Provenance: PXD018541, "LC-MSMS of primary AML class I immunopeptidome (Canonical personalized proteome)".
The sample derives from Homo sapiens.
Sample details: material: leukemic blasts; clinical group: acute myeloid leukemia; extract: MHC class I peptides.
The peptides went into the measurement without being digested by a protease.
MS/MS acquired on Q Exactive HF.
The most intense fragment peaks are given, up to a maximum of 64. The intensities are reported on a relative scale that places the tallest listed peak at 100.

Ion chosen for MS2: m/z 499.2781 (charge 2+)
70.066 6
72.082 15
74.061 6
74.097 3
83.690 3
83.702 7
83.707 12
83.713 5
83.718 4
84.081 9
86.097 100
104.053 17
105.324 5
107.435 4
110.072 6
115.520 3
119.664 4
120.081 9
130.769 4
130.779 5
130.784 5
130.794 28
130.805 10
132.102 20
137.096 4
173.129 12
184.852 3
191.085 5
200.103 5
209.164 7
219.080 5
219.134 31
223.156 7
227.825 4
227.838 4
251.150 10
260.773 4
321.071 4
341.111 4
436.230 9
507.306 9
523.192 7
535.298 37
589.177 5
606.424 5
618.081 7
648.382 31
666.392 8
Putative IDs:
#1 HIGQVIMSI, probability 0.99
Formula: C44H76N12O12S; Precursor mass error: -1.0 ppm; Backbone bonds with an ion: 6 of 8; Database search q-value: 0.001
Explained peaks:
72.082: imm. V
86.097: imm. L/I
104.053: imm. M
110.072: imm. H
132.102: y1
191.085: int MS-CO
219.080: int MS
219.134: y2
223.156: a2
251.150: b2
436.230: b4
507.306: a5
535.298: b5
648.382: b6